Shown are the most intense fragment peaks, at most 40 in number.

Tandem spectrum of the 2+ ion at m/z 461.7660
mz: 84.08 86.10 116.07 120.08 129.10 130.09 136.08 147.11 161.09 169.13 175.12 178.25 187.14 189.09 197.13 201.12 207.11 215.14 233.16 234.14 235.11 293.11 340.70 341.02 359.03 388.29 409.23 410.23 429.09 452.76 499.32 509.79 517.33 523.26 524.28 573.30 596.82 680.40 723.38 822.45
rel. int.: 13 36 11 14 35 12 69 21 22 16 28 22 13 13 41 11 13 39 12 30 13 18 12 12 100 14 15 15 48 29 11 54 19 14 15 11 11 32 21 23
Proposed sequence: ELYELKK - 95%
Elemental formula: C43H71N9O13 | Theoretical neutral mass: 921.5171 Da | Error: +0.3 ppm | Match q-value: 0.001
Annotated peaks: immonium K-NH3 at 84.08; immonium L/I at 86.10; y1-H2O at 129.10; y1-NH3 at 130.09; immonium Y at 136.08; y1 at 147.11; a2 at 215.14; y5²⁺ at 340.70; y3 at 388.29; precursor-H2O²⁺ at 452.76; y4-H2O at 499.32; y4 at 517.33; y5 at 680.40

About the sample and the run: Sample conditions: organism: Saccharomyces cerevisiae. Protease: trypsin. Tandem mass spectra were obtained by HCD.